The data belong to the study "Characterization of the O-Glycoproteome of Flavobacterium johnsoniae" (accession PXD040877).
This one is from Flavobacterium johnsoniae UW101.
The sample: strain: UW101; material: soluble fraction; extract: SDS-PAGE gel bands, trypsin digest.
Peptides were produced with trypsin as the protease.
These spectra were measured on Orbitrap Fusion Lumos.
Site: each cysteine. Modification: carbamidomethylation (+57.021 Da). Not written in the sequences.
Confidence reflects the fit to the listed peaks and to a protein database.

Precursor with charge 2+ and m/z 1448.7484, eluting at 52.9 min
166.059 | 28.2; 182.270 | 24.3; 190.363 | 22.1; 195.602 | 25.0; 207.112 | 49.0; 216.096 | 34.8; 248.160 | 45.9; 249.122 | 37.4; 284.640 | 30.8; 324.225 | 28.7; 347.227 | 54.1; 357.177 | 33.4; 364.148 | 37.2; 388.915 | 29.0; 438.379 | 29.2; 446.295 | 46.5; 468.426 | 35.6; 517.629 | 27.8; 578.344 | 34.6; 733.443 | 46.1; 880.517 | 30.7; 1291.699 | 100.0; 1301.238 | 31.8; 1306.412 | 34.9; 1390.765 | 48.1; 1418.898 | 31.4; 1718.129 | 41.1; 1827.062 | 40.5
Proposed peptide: SFEFTNTGDAPLLIVGAESTLSSIVVTK [very likely]
Molecular formula: C130H210N30O44; Error: -10.2 ppm; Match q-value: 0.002; Source protein: DUF1573 domain-containing protein (Fjoh_2277, A5FHL9); Protein positions: 60-87; Measured neutral mass: 2895.482 Da
Assigned peaks:
207.112	a2
216.096	internal TN
248.160	y2
249.122	internal FT
324.225	internal PLL
347.227	y3
357.177	internal VGAE
364.148	b3
446.295	y4
733.443	y7
1291.699	y13
1390.765	y14
1827.062	y18